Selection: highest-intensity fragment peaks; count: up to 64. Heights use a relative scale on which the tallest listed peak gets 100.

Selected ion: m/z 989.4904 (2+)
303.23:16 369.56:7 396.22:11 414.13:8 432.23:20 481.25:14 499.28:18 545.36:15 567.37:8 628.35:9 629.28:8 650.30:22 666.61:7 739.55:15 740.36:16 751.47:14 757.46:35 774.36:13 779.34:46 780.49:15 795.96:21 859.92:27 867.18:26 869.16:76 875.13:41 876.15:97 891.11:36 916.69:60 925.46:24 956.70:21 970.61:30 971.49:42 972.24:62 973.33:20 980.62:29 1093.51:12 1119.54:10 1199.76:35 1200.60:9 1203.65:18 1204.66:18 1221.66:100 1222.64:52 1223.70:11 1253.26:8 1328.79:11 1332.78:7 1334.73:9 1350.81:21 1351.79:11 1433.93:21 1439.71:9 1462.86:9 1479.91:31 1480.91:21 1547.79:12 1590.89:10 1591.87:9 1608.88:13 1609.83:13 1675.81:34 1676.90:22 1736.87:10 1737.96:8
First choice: IQKEEEPENNTVIEGVK with a sodium ion in place of a proton (+21.982 Da) (unlocalised) (0.90)
Observed mass: 1976.966 Da
Assigned peaks: {"869.16": "y15++", "916.69": "b16++", "779.34": "b6+", "1199.76": "y11+", "1675.81": "b14+", "1479.91": "y13+", "980.62": "precursor-H2O++", "867.18": "b15++", "1676.90": "b14+ M+1", "650.30": "b5+", "1433.93": "b12+", "1480.91": "y13+ M+1", "432.23": "y4+", "499.28": "b4+", "303.23": "y3+", "740.36": "y13++", "780.49": "b6+ M+1", "545.36": "y5+", "481.25": "b4-H2O+", "751.47": "a6+", "1609.83": "y14+ M+1", "1608.88": "y14+", "1328.79": "y12+", "1119.54": "b9+", "1736.87": "y15+", "1590.89": "y14-H2O+", "1334.73": "b11+", "1200.60": "y11+ M+1", "1591.87": "y14-H2O+ M+1", "1737.96": "y15+ M+1"}

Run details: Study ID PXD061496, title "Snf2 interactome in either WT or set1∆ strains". Source organism: Saccharomyces cerevisiae. enzyme=trypsin. The data come from Orbitrap Fusion. Fragments were measured at unit resolution, so match them within 0.5 m/z.